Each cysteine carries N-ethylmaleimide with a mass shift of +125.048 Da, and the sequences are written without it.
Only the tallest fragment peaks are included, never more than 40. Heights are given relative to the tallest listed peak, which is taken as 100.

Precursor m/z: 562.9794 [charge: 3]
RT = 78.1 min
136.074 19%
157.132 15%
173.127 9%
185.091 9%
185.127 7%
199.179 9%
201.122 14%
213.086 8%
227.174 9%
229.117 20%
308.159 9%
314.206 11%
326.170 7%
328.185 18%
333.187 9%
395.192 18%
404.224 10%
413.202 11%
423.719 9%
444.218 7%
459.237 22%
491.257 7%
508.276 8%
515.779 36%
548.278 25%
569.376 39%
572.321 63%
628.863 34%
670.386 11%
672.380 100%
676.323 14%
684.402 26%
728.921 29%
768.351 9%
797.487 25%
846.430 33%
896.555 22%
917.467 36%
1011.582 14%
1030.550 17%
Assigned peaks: y5 (676.323) | y7 +GI (846.430) | y7²⁺ (423.719) | y8 +A (917.467) | y8²⁺ (459.237) | y9 +L (1030.550) | y9²⁺ (515.779) | y10²⁺ +L (572.321) | y11²⁺ +L (628.863) | y12²⁺ +S (672.380) | y13²⁺ +I (728.921) | b2-H2O (213.086) | b3-H2O (326.170) | b4-H2O (413.202) | int. LA-CO (157.132) | int. IS-CO (173.127) | int. LA (185.127) | int. LL-CO (199.179) | int. IS (201.122) | int. LL (227.174) | int. ISL (314.206)
Putative peptide: ETISLLLAGIEDERK 0.99
Chemical formula: C73H127N19O26 | Calculated mass: 1685.9200 Da | Mass error: -2.1 ppm | Matched intensity: 62% | Bond coverage: 8 of 14 | Residues whose order the peaks leave open: E1-T2, G9-I10, E11-K15

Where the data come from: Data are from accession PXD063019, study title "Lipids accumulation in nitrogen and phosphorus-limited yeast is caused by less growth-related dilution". The study covers Yarrowia lipolytica and Rhodotorula toruloides. Recorded for this sample: strain: IFO0880; material: cells; method: label-free data-dependent acquisition, Orbitrap Fusion Lumos. Peptides were produced with trypsin as the protease. Tandem mass spectra were obtained by HCD.